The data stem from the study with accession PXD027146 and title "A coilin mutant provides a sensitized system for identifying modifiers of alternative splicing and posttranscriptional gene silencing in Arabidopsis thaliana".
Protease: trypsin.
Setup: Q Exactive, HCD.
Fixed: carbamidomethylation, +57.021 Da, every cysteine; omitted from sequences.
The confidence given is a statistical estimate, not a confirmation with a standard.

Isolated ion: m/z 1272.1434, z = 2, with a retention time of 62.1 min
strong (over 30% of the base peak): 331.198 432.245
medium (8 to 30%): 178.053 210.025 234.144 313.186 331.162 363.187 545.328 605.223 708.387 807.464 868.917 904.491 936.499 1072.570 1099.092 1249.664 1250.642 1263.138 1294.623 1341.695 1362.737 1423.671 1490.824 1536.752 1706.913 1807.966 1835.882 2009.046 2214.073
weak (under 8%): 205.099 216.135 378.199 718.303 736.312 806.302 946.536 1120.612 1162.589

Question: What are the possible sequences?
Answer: TMDSTSLTSEKLELAEVYLTPSK (secure)

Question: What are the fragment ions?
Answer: {"205.099": "a2", "216.135": "y2-18", "234.144": "y2", "313.186": "y3-18", "331.198": "y3", "378.199": "internal-YLT", "432.245": "y4", "545.328": "y5", "605.223": "b6-18", "708.387": "y6", "718.303": "b7-18", "736.312": "b7", "807.464": "y7", "868.917": "b16^2", "904.491": "y16^2", "936.499": "y8", "1120.612": "y10", "1249.664": "y11", "1263.138": "prec-18^2", "1294.623": "b12", "1362.737": "y12", "1423.671": "b13", "1490.824": "y13", "1536.752": "b14", "1706.913": "y15", "1807.966": "y16", "1835.882": "b17"}